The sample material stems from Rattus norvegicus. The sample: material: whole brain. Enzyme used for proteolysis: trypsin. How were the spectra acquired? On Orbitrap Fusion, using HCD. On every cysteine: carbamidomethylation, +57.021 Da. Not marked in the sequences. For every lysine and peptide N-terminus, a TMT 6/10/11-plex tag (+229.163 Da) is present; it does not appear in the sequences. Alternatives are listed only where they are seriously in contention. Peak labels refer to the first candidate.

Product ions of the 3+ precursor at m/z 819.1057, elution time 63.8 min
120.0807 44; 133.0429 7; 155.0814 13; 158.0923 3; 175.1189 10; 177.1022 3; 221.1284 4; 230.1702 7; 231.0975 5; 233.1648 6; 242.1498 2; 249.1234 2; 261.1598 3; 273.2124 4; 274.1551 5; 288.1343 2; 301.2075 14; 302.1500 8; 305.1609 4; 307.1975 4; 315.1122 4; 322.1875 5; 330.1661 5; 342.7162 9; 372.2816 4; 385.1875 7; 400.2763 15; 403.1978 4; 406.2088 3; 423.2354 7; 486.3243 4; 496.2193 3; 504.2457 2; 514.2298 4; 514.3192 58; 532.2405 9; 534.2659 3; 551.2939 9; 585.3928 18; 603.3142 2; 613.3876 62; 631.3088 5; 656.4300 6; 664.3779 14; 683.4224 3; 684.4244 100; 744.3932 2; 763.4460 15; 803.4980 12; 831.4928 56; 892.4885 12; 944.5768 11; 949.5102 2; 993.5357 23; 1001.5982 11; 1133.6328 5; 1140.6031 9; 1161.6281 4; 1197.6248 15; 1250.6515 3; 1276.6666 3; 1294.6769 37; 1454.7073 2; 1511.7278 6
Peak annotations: 120.08 = imm(F) | 133.04 = imm(C(cam)) | 155.08 = internal PG | 158.09 = y1-NH3 | 175.12 = y1 | 221.13 = internal FT-CO | 230.17 = whole tag | 231.10 = internal TE | 233.16 = internal FL-CO | 242.15 = internal LQ | 249.12 = internal FT | 261.16 = internal FL | 273.21 = a1 | 301.21 = b1 | 302.15 = internal PGF | 305.16 = y2-NH3 | 315.11 = internal GCP | 322.19 = y2 | 330.17 = internal TEV | 372.28 = a2 | 400.28 = b2 | 403.20 = internal PGFT | 406.21 = y3-NH3 | 423.24 = y3 | 486.32 = a3 | 514.32 = b3 | 532.24 = internal PGFTE | 534.27 = y4-NH3 | 551.29 = y4 | 585.39 = a4 | 613.39 = b4 | 631.31 = internal PGFTEV | 656.43 = a5 | 664.38 = y5 | 684.42 = b5 | 763.45 = y6 | 803.50 = a6 | 831.49 = b6 | 892.49 = y7 | 944.58 = b7 | 993.54 = y8 | 1001.60 = b8 | 1133.63 = a9 | 1140.60 = y9 | 1161.63 = b9 | 1197.62 = y10 | 1276.67 = y11-H2O | 1294.68 = y11 | 1454.71 = y12 | 1511.73 = y13
Peptide call: AVNVAFLGCPGFTEVLQTFR
Posterior probability: 99%
Modified residues: only the fixed ones
Molecular formula: C110[13C]4H176N27[15N]O30S
Error: +0.8 ppm
Intensity explained: 93%
Backbone bonds with an ion: 19 of 19
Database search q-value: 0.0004
From protein: D-2-hydroxyglutarate dehydrogenase, mitochondrial (D2hgdh, P84850)
Precursor neutral mass: 2454.295 Da